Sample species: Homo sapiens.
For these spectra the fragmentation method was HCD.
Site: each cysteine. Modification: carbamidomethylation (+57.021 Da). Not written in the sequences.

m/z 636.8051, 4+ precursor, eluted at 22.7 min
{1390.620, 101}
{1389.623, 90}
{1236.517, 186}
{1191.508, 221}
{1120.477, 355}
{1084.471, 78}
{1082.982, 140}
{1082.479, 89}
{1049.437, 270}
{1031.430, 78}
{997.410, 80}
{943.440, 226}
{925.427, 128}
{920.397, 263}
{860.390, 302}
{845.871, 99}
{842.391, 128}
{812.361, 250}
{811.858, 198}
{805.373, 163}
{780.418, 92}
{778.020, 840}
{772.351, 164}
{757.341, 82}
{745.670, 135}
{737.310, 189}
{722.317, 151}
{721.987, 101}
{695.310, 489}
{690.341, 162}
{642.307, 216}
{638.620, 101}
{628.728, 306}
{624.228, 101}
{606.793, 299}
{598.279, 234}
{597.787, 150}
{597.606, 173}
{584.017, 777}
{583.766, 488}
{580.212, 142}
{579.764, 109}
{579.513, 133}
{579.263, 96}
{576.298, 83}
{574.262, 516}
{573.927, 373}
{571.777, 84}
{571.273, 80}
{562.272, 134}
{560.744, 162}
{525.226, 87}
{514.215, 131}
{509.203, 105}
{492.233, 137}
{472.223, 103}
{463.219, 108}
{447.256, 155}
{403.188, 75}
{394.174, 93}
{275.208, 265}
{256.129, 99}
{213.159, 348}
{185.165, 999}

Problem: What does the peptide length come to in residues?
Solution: Residues: 24.

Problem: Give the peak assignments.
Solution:
275.208 → y2+ +KK
447.256 → y4+ +GD
576.298 → y5+ +E
690.341 → y6+ +N
805.373 → y7+ +D
403.188 → y7++
920.397 → y8+ +D
1049.437 → y9+ +E
525.226 → y9++
1120.477 → y10+ +A
560.744 → y10++
1191.508 → y11+ +A
1389.623 → y13+ +PT
695.310 → y13++
845.871 → y16++ +AET
1082.479 → y20++
721.987 → y20+++
745.670 → y21+++ +A
778.020 → y22+++ +P
583.766 → y22++++
213.159 → b2+ +VI
1031.430 → y9-H2O+
185.165 → a2+
256.129 → int(PAS)
514.215 → int(PASEE)
642.307 → int(PASEEK)
584.017 → y22++++ isotope
722.317 → y20+++ isotope
1082.982 → y20++ isotope
1390.620 → y13+ isotope

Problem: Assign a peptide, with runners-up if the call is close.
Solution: VIPASEEKAETPTAAEDDNEGDKK (prob. 0.99)